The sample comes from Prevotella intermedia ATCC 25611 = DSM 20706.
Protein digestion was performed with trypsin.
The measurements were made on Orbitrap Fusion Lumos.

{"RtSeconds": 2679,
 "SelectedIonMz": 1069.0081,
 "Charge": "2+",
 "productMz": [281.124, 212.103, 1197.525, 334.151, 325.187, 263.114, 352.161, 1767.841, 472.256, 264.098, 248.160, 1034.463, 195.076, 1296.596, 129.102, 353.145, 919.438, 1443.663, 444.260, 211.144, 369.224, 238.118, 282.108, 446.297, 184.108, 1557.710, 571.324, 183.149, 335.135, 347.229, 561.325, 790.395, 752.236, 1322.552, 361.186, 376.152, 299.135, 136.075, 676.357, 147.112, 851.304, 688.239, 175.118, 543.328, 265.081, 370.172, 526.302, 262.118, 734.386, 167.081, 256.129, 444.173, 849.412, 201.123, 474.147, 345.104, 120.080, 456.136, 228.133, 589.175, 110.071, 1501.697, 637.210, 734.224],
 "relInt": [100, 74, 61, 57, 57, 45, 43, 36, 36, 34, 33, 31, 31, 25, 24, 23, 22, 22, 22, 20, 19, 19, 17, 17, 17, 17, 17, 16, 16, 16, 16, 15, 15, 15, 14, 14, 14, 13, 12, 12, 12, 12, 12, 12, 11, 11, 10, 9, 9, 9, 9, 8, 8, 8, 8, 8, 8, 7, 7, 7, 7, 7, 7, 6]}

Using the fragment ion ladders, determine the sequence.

The precursor appears at m/z 1069.0081 with charge 2+; its neutral mass is 2136.002 Da.

y series from the C-terminal end, starting value H2O + H+ (19.018):
y1 147.112: +128.094 = K
y2 248.160: +101.048 = T
y3 347.229: +99.069 = V
y4 446.297: +99.068 = V
y5 561.325: +115.028 = D
y6 676.357: +115.032 = D
y7 790.395: +114.038 = N
y8 919.438: +129.043 = E
y9 1034.463: +115.025 = D
y10 1197.525: +163.062 = Y
y11 1296.596: +99.071 = V
y12 1443.663: +147.067 = F
y13 1557.710: +114.047 = N
y15 1767.841: +210.131 = possibly L/I + P (order not shown)
Gap from the last y ion to MH+: 369.17 = a gap that this step does not resolve

Reading the b ions from the N-terminus, with a proton (1.007) as the start:
b2 212.103: +211.096 = possibly N + P (order not shown)
b3 299.135: +87.032 = S
b4 370.172: +71.037 = A

Together the steps give <211.096>SA<210.131>NFVYDENDDVVTK, with each open stretch written as its mass.

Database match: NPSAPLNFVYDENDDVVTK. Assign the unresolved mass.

- NP: calculated 211.096, observed 211.096
- PL: calculated 210.137, observed 210.131
Whole peptide: calculated 2136.001 Da, measured 2136.002.

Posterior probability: 99%
Annotated peaks: immonium F 120.080 | y1-H2O 129.102 | immonium Y 136.075 | y1 147.112 | internal PL-CO 183.149 | a2 184.108 | b2-NH3 195.076 | internal VT 201.123 | internal PL 211.144 | b2 212.103 | internal LN 228.133 | internal PSA-H2O 238.118 | y2 248.160 | internal PSA 256.129 | internal NF 262.118 | b3-H2O 281.124 | b3-NH3 282.108 | b3 299.135 | internal PLN 325.187 | internal NDD 345.104 | y3 347.229 | b4-H2O 352.161 | b4-NH3 353.145 | internal NFV 361.186 | b4 370.172 | internal NDDV 444.173 | y4 446.297 | internal PLNF 472.256 | internal DEND 474.147 | y5 561.325 | internal PLNFV 571.324 | y6 676.357 | internal PLNFVY 734.386 | y7 790.395 | y8 919.438 | y9 1034.463 | y10 1197.525 | y11 1296.596 | y12 1443.663 | y13 1557.710 | y15 1767.841